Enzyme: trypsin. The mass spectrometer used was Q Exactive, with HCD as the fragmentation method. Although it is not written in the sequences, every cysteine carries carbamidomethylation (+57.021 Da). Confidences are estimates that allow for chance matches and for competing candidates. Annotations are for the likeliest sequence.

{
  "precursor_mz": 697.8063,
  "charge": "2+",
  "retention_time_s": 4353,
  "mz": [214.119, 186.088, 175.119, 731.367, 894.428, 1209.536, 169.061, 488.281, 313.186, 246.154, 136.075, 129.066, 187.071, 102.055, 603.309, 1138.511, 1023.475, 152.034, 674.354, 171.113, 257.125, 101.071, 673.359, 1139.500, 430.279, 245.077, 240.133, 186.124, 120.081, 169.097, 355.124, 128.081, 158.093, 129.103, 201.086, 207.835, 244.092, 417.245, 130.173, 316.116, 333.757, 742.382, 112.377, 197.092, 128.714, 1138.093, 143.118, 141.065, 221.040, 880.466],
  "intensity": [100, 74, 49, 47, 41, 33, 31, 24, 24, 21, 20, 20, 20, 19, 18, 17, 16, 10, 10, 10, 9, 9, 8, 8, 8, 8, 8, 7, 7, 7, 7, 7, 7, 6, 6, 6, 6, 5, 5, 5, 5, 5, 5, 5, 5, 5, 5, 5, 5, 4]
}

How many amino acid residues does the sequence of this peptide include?
Its length is 13 residues.

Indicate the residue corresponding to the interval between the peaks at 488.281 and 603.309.
Observed 115.028, residue mass 115.027, matched to aspartate (D).

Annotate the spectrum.
101.071 [immonium Q]; 102.055 [immonium E]; 129.066 [internal GA]; 136.075 [immonium Y]; 158.093 [a2]; 169.061 [b2-NH3]; 175.119 [y1]; 186.088 [b2]; 187.071 [internal AD]; 244.092 [internal GAD]; 245.077 [internal DE]; 257.125 [b3]; 316.116 [internal ADE]; 355.124 [b4-NH3]; 417.245 [y3]; 488.281 [y4]; 603.309 [y5]; 674.354 [y6]; 731.367 [y7]; 894.428 [y8]; 1023.475 [y9]; 1138.511 [y10]; 1209.536 [y11]

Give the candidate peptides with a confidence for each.
GQADEYGADALER
Chance of being right: 90%
Next best: none in contention